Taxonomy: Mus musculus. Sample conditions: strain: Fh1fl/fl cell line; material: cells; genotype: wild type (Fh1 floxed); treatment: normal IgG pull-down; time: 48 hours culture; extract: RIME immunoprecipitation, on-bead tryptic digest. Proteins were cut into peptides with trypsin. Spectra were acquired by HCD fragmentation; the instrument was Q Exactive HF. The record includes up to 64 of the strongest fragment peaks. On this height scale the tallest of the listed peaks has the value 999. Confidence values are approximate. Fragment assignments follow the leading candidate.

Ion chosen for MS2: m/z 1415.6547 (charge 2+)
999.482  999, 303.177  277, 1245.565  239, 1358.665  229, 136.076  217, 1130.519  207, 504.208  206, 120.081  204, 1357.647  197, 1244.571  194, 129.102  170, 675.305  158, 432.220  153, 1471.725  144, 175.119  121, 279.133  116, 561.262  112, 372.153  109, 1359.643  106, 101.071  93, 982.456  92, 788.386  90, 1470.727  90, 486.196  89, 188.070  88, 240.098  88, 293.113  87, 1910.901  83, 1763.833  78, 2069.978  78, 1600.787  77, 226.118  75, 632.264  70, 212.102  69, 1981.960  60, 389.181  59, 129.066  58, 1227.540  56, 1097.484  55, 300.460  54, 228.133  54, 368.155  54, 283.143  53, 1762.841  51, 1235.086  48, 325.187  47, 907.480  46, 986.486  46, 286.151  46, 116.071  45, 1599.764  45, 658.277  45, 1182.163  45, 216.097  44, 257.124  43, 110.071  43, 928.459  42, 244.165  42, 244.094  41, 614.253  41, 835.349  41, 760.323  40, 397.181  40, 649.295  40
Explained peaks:
101.071 → imm. Q
120.081 → imm. F
136.076 → imm. Y
175.119 → y(1)
212.102 → internal PN
216.097 → internal QS
228.133 → internal LN
244.094 → internal DQ
257.124 → internal QQ
286.151 → y(2)-NH3
293.113 → internal YE
303.177 → y(2)
325.187 → internal PNL
372.153 → internal DQQ
432.220 → y(3)
561.262 → y(4)
658.277 → y(5)-NH3
675.305 → y(5)
788.386 → y(6)
982.456 → y(8)-NH3
999.482 → y(8)
1130.519 → y(9)
1227.540 → y(10)-NH3
1244.571 → y(10)
1245.565 → y(10) M+1
1357.647 → y(11)
1470.727 → y(12)
1471.725 → y(12) M+1
1599.764 → y(13)
1762.841 → y(14)
1763.833 → y(14) M+1
Likeliest peptide: FN(deam)KDQQSAFYEILNMPNLNEEQR as its M+1 isotope
Match confidence: weak
Other contenders: FN(deam)KDQ(deam)QSAFYEILNMPNLNEEQR [very weak]; FN(deam)KDQQ(deam)SAFYEILNMPNLNEEQR [very weak]; FNKDQ(deam)Q(deam)SAFYEILNMPNLNEEQR [very weak]
From protein: Immunoglobulin G-binding protein A (spa, P38507)
Organism: Staphylococcus aureus